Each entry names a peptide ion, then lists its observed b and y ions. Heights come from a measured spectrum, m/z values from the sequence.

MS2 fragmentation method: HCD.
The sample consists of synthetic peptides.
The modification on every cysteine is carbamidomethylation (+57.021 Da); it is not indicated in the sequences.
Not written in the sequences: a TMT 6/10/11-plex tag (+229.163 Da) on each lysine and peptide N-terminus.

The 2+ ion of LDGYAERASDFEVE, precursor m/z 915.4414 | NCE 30
	654.325, 100.0 (b10++)
	792.381, 68.0 (b12++)
	458.281, 42.0 (b2+)
	841.915, 34.0 (b13++)
	1372.602, 27.0 (y12+)
	343.254, 14.0 (b1+)
	727.859, 12.0 (b11++)
	878.446, 11.0 (b6+)
	517.777, 8.0 (b7++)
	749.403, 8.0 (b5+)
	952.437, 8.0 (y8+)
	1487.629, 8.0 (y13+)
	247.129, 7.0 (y2+)
	678.366, 7.0 (b4+)
	1152.517, 6.0 (y10+)
	148.060, 3.0 (y1+)
	515.303, 3.0 (b3+)
	553.296, 3.0 (b8++)
	596.812, 3.0 (b9++)

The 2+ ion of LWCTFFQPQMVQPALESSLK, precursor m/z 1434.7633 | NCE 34
	1212.607, 100.0 (b7+)
	1073.640, 87.0 (y8+)
	1656.919, 45.0 (y13+)
	1084.549, 43.0 (b6+)
	937.480, 41.0 (b5+)
	663.424, 28.0 (y4+)
	376.276, 27.0 (y1+)
	790.412, 23.0 (b4+)
	1201.699, 23.0 (y9+)
	343.254, 22.0 (b1+)
	689.364, 18.0 (b3+)
	529.334, 17.0 (b2+)
	792.466, 16.0 (y5+)
	905.551, 15.0 (y6+)
	1300.767, 14.0 (y10+)
	576.392, 12.0 (y3+)
	489.360, 9.0 (y2+)
	1431.808, 9.0 (y11+)
	1437.719, 9.0 (b9+)
	1667.828, 7.0 (b11+)
	1795.886, 7.0 (b12+)
	976.588, 6.0 (y7+)
	1568.759, 6.0 (b10+)
	1784.978, 5.0 (y14+)

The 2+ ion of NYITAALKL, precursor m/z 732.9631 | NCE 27
	667.416, 100.0 (b8++)
	620.361, 49.0 (b3+)
	845.566, 48.0 (y6+)
	507.276, 42.0 (b2+)
	344.213, 31.0 (b1+)
	958.650, 26.0 (y7+)
	744.518, 25.0 (y5+)
	489.360, 23.0 (y2+)
	721.408, 22.0 (b4+)
	673.481, 20.0 (y4+)
	602.444, 18.0 (y3+)
	792.445, 18.0 (b5+)
	863.482, 18.0 (b6+)
	976.567, 14.0 (b7+)
	1121.713, 14.0 (y8+)

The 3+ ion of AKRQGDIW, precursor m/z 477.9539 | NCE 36
	557.840, 100.0 (b6++)
	205.097, 32.4 (y1+)
	407.787, 10.8 (b3++)
	329.736, 8.1 (b2++)
	500.327, 8.1 (b5++)
	614.382, 8.1 (b7++)
	301.207, 5.4 (b1+)
	318.181, 5.4 (y2+)
	566.327, 2.7 (y7++)

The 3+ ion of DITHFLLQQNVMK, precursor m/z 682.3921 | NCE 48
	559.329, 100.0 (b3+)
	348.698, 63.0 (b4++)
	696.388, 38.0 (b4+)
	345.197, 37.0 (b1+)
	376.276, 35.0 (y1+)
	458.281, 32.0 (b2+)
	507.316, 29.0 (y2+)
	422.232, 20.0 (b5++)
	606.385, 8.0 (y3+)
	720.428, 6.0 (y4+)
	843.456, 6.0 (b5+)
	478.774, 5.0 (b6++)
	848.486, 2.0 (y5+)
	956.540, 2.0 (b6+)

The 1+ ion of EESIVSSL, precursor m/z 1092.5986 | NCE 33
	688.371, 100.0 (b4+)
	575.287, 82.0 (b3+)
	787.440, 78.0 (b5+)
	488.255, 36.0 (b2+)
	874.472, 30.0 (b6+)
	359.213, 19.0 (b1+)
	961.504, 15.0 (b7+)

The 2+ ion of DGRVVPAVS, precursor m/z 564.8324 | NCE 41
	462.777, 100.0 (b7++)
	784.468, 78.6 (y8+)
	427.258, 57.1 (b6++)
	378.732, 37.5 (b5++)
	924.546, 35.7 (b7+)
	329.198, 26.8 (b4++)
	345.197, 21.4 (b1+)
	373.208, 21.4 (y4+)
	512.311, 21.4 (b8++)
	205.118, 17.9 (y2+)
	558.320, 17.9 (b3+)
	657.388, 12.5 (b4+)
	756.457, 12.5 (b5+)
	472.277, 8.9 (y5+)
	106.050, 7.1 (y1+)
	402.219, 7.1 (b2+)
	853.509, 7.1 (b6+)
	571.345, 5.4 (y6+)

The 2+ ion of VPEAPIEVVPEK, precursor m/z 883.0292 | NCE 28
	329.239, 100.0 (b1+)
	602.371, 50.0 (y3+)
	626.371, 14.0 (b4+)
	376.276, 12.0 (y1+)
	555.334, 10.0 (b3+)
	718.914, 9.0 (y11++)
	701.440, 8.0 (y4+)
	1139.687, 4.0 (y8+)
	1163.687, 4.0 (b9+)
	800.508, 3.0 (y5+)
	570.347, 2.0 (y8++)
	929.551, 2.0 (y6+)
	965.551, 2.0 (b7+)
	1064.619, 2.0 (b8+)
	605.866, 1.0 (y9++)
	1210.724, 1.0 (y9+)
	1436.820, 1.0 (y11+)